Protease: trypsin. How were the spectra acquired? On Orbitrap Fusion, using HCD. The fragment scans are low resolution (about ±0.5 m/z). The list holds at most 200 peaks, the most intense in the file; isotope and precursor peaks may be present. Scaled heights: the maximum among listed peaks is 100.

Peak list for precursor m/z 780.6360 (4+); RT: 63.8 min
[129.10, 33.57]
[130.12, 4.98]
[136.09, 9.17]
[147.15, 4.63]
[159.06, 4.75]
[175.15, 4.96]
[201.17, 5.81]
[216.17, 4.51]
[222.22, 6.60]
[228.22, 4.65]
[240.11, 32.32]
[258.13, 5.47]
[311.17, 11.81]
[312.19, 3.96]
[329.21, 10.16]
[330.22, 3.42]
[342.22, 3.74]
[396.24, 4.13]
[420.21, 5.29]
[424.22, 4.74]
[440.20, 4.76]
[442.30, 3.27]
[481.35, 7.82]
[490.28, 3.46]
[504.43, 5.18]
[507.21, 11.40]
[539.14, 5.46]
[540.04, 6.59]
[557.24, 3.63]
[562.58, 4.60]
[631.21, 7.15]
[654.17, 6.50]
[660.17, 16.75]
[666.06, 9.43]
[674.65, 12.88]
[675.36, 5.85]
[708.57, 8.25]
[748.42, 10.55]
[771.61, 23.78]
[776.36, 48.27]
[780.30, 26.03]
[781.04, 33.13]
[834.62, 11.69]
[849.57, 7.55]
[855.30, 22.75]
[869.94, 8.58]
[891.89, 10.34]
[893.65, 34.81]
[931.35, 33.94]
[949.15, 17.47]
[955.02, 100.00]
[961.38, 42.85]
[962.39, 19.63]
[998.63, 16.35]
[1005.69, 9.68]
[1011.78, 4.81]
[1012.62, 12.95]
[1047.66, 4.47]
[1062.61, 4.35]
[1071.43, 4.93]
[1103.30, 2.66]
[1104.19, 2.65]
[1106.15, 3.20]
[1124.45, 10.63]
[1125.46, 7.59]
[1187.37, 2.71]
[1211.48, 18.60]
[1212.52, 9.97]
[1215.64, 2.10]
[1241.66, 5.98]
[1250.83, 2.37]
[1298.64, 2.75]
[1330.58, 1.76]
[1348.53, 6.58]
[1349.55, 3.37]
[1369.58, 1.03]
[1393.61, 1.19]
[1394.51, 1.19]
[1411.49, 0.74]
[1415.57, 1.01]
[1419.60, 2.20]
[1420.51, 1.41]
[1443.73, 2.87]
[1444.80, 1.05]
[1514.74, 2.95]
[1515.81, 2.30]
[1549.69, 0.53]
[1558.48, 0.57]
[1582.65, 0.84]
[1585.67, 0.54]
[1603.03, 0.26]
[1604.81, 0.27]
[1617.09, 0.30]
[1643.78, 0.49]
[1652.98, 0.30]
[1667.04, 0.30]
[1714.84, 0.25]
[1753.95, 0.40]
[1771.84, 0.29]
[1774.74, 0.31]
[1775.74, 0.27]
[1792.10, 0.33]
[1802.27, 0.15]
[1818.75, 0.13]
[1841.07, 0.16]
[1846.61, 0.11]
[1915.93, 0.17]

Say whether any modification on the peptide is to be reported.
No, none to report.

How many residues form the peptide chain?
Residue count: 28.

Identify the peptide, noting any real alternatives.
1. EKALDALRQVGLENYAHSYPDELSGGMR: secure

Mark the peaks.
136.09 → immonium Y
175.15 → y1
240.11 → b2-H2O
258.13 → b2
311.17 → b3-H2O
329.21 → b3
420.21 → y4
424.22 → b4-H2O
442.30 → b4
481.35 → y9²⁺
507.21 → y5
539.14 → b5-H2O
557.24 → b5
666.06 → y18³⁺ or b18³⁺
674.65 → y12²⁺
776.36 → precursor-H2O⁴⁺
855.30 → y23³⁺
893.65 → y24³⁺
931.35 → y25³⁺
949.15 → y26-H2O³⁺ or y26-NH3³⁺
955.02 → b17²⁺ or y26³⁺
961.38 → y9
962.39 → y9 iso1
998.63 → b18²⁺ or y18²⁺
1124.45 → y10
1125.46 → y10 iso1
1211.48 → y11
1212.52 → y11 iso1
1241.66 → b22-H2O²⁺
1250.83 → b22²⁺
1348.53 → y12
1349.55 → y12 iso1
1419.60 → y13
1420.51 → y13 iso1
1582.65 → y14
1771.84 → b16

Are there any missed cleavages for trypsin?
The enzyme failed to cut after K2 and R8, giving a count of 2.

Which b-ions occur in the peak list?
b2, b3, b4, b5, b16 and b22.

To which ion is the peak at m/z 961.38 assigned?
The m/z 961.38 peak is y9, meaning the last 9 residues (PDELSGGMR), charge 1+.